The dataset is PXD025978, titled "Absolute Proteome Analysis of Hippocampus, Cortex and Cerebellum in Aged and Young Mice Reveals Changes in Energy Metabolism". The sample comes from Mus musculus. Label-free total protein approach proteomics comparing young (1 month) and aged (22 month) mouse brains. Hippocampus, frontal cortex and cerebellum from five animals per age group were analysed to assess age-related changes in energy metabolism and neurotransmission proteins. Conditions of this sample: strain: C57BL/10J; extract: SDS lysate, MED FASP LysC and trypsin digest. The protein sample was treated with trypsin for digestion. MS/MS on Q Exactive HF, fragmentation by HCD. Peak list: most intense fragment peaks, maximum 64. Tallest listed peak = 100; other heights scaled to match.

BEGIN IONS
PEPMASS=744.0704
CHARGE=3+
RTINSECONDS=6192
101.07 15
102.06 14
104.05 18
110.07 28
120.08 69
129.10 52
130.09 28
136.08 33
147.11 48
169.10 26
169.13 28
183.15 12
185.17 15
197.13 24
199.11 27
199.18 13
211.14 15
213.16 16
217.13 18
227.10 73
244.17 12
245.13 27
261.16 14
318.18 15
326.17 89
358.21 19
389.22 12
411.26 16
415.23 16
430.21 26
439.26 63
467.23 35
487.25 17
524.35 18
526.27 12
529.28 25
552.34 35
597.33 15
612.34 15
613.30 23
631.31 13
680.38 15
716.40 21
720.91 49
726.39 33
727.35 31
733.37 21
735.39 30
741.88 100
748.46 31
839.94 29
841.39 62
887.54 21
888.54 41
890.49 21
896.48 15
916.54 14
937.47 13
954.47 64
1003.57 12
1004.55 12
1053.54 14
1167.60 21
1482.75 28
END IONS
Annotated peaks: 741.88 = y15++, 326.17 = b3+, 227.10 = b2+, 120.08 = F immonium, 954.47 = y10+, 439.26 = b4+, 841.39 = y9+, 129.10 = y1-H2O+, 147.11 = y1+, 552.34 = b5+, 748.46 = b7+, 727.35 = y8+, 839.94 = y17++, 169.13 = int(PV-CO), 130.09 = y1-NH3+, 1482.75 = y15+, 110.07 = H immonium, 199.11 = a2+, 169.10 = int(PA), 430.21 = int(PAFN), 529.28 = int(PAFNV), 197.13 = int(PV), 613.30 = y6+, 733.37 = y15-NH3++, 1167.60 = y12+, 524.35 = a5+, 415.23 = int(VPAF), 213.16 = int(VI), 411.26 = a4+, 896.48 = y18++, 211.14 = int(LP), 318.18 = y3+, 185.17 = int(VI-CO), 1053.54 = y11+, 102.06 = E immonium, 261.16 = y2+, 526.27 = y5+, 183.15 = int(LP-CO), 389.22 = y4+
Top candidate: PEVILPVPAFNVINGGSHAGNK
Confidence in the match: secure
Not ruled out: none
Formula: C101H160N28O29; Error: -0.6 ppm; Cleavages seen: 16 of 21; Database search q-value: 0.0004; Observed mass: 2229.189 Da